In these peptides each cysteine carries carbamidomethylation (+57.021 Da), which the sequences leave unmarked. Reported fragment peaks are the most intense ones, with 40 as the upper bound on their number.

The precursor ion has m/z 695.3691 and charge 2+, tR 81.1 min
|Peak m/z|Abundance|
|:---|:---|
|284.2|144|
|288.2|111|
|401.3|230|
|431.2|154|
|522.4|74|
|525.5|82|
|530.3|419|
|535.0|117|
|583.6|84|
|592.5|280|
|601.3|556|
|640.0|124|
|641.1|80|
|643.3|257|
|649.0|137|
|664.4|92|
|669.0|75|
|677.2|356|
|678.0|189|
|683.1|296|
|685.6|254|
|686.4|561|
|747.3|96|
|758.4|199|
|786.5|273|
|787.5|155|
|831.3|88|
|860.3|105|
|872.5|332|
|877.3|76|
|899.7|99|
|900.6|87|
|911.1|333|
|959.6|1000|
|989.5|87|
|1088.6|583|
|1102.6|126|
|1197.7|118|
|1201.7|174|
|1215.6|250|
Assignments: 288.2 (y(2)), 401.3 (y(3)), 530.3 (y(4)), 758.4 (y(6)), 872.5 (y(7)), 959.6 (y(8)), 1088.6 (y(9)), 1201.7 (y(10)), 601.3 (y(10)++), 431.2 (b(4)), 747.3 (b(7)), 860.3 (b(8)), 989.5 (b(9)), 1102.6 (b(10)), 1215.6 (b(11)), 592.5 (y(10)-H2O++), 284.2 (b(3)-H2O), 1197.7 (b(11)-H2O), 686.4 (p-H2O++)
Peptide candidates: {"TSLESNDIELIR": "90%"}
Modified residues: none
Calculated mass: 1388.7147 Da
Matched intensity: 62%
Backbone bonds with an ion: 10 of 11
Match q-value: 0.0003
Source protein: Uncharacterized protein YddK (yddK, P96648)
Organism: Bacillus subtilis
Precursor neutral mass: 1388.724 Da

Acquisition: Derived from Bacillus subtilis subsp. subtilis str. 168. Recorded for this sample: strain: 168 trp+; material: cells; extract: trypsin digest; method: LTQ Orbitrap Elite, CID. Protease used: trypsin. Ions fragmented via CID. Fragment tolerance: 0.5 m/z.